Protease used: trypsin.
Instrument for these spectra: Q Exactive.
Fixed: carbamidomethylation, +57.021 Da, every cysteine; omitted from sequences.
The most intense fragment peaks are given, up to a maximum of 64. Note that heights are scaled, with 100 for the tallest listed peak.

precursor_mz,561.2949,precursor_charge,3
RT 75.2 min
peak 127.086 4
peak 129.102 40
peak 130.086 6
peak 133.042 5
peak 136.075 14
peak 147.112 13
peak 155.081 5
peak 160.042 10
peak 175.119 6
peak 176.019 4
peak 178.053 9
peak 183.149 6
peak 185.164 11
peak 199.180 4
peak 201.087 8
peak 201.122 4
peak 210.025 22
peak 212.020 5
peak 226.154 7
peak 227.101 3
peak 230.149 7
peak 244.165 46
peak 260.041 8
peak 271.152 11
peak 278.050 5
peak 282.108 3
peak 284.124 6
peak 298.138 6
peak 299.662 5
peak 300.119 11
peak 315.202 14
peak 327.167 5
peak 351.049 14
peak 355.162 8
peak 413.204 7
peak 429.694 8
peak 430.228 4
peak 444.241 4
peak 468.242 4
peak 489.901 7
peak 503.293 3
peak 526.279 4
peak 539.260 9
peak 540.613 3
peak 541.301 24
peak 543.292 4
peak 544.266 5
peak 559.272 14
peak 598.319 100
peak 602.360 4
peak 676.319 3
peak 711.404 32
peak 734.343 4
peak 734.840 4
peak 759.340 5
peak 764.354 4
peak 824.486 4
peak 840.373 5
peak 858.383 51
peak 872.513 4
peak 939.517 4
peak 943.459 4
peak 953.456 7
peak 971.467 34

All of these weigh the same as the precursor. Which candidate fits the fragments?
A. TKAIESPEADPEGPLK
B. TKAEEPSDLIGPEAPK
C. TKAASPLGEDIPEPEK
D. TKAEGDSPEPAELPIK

The answer is B. Matched b and y ions: 2 for A, 17 for B, 2 for C and 4 for D.

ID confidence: 99%
Fragment ions:
147.112: y1 +K
244.165: y2 +P
315.202: y3 +A
444.241: y4 +E
541.301: y5 +P
271.152: y5²⁺
598.319: y6 +G
299.662: y6²⁺
711.404: y7 +I
824.486: y8 +L
939.517: y9 +D
230.149: b2 +TK
430.228: b4 +AE
559.272: b5 +E
858.383: b8 +PSD
429.694: b8²⁺
971.467: b9 +L
129.102: y1-H2O
130.086: y1-NH3
226.154: y2-H2O
413.204: b4-NH3
840.373: b8-H2O
953.456: b9-H2O
127.086: internal-GP-CO
155.081: internal-GP
201.087: internal-AE
227.101: internal-EP
282.108: internal-PSD-H2O
284.124: internal-GPE
298.138: internal-PEA
300.119: internal-PSD
355.162: internal-GPEA